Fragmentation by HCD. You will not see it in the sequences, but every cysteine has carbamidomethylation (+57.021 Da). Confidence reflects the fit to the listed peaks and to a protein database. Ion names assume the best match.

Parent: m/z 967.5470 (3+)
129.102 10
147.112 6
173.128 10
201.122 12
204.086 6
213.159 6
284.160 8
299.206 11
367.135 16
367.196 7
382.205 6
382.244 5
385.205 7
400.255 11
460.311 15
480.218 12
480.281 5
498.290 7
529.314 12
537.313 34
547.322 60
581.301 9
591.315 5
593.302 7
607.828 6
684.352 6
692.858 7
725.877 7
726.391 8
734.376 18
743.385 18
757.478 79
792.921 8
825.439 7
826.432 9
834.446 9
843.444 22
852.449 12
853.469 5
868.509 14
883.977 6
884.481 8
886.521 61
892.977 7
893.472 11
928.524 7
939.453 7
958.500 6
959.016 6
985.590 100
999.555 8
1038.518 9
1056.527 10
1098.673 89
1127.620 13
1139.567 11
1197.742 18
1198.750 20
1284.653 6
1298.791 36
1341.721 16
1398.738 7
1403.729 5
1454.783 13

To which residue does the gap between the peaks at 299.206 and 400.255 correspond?
The residue mass of threonine (T) is 101.048, which matches the gap of 101.049.

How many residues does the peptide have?
Peptide length = 28 residues.

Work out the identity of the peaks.
mz,ion
147.112,y1
460.311,y4
757.478,y7
886.521,y8
985.590,y9
1098.673,y10
1197.742,y11
1298.791,y12
299.206,b3
400.255,b4
547.322,b5
928.524,b9
999.555,b10
1127.620,b11
607.828,b12(2+)
852.449,b17(2+)
129.102,y1-H2O
868.509,y8-H2O
382.244,b4-H2O
529.314,b5-H2O
1284.653,b13-NH3
692.858,b14-H2O(2+)
743.385,b15-H2O(2+)
792.921,b16-H2O(2+)
843.444,b17-H2O(2+)
892.977,b18-H2O(2+)
893.472,b18-NH3(2+)
173.128,internal-VT-CO
201.122,internal-VT
213.159,internal-VL
382.205,internal-PLGN
385.205,internal-PTVS
498.290,internal-PTVSL
581.301,internal-PLGNAQ
1198.750,y11 13C

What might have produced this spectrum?
KAVTFPLGNAQSSTTVTVLVEPTVSLIK - 99%

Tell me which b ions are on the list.
b3, b4, b5, b9, b10, b11, b12 and b17.

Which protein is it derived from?
Nectin-3 (NECTIN3, Q9NQS3), residues 149 to 176.